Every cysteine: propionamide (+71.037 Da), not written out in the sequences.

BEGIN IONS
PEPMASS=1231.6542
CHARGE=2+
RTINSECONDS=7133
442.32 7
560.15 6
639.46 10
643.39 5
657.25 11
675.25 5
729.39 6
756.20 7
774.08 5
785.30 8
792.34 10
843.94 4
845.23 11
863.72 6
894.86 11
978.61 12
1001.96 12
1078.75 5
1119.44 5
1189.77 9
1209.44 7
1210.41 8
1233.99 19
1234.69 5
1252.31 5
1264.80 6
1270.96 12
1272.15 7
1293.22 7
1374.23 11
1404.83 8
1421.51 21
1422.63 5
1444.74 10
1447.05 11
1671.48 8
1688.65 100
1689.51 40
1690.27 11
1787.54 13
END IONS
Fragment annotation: 792.34: y8, 1421.51: y14, 1688.65: y17, 1787.54: y18, 894.86: y18²⁺, 675.25: b6, 657.25: b6-H2O, 756.20: b7-H2O, 845.23: y9-H2O or y17²⁺, 1422.63: y14 M+1, 1689.51: y17 M+1
First choice: TMLDTLVPAVETLKSAYEGGAAPK 90%
PTMs: none
Elemental formula: C109H180N26O36S
Calculated mass: 2461.2774 Da
Precursor mass error: +6.7 ppm
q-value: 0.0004
Species: Eubacterium maltosivorans
Residues whose order the peaks leave open: T1-L6, P8-V10, E11-A16, Y17-K24

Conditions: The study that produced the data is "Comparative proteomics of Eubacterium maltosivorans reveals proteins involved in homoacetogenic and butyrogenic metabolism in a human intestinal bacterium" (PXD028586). Taxonomy: Eubacterium maltosivorans. The sample: material: cells; time: late exponential phase. The sample was digested using trypsin. The instrument was LTQ Orbitrap, and the fragmentation method was CID. Fragment tolerance: 0.5 m/z.